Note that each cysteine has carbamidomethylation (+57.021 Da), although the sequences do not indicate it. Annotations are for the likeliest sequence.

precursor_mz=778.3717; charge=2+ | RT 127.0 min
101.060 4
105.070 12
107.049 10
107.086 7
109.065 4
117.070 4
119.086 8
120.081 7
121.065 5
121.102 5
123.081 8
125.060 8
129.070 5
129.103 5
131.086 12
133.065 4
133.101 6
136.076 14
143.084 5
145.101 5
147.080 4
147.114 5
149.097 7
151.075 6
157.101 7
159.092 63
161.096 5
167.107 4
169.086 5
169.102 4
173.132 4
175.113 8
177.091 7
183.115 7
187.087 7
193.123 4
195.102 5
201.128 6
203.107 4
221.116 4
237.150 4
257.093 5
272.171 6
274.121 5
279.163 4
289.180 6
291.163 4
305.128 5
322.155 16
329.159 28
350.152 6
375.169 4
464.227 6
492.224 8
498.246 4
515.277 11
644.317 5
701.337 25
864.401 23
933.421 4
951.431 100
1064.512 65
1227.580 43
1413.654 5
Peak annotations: 272.17 is y2, 515.28 is y4, 644.32 is y5, 701.34 is y6, 864.40 is y7, 951.43 is y8, 1064.51 is y9, 1227.58 is y10, 1413.65 is y11, 143.08 is b2, 329.16 is b3, 492.22 is b4, 498.25 is y4-NH3, 933.42 is y8-H2O, 464.23 is a4, 322.16 is WY-CO internal, 350.15 is WY internal, 136.08 is imm Y, 159.09 is imm W
Sequence: AAWYISYGEWGPR (99%)
Chemical formula: C75H98N18O19 | Monoisotopic mass: 1554.7256 Da | Error: +2.1 ppm | Intensity explained: 63% | Backbone bonds with an ion: 9 of 12 | Measured neutral mass: 1554.729 Da

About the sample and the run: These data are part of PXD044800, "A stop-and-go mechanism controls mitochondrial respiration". The origin of the sample is Saccharomyces cerevisiae. Recorded for this sample: material: mitochondria. Digestion enzyme: trypsin. Acquired on Orbitrap Exploris 480.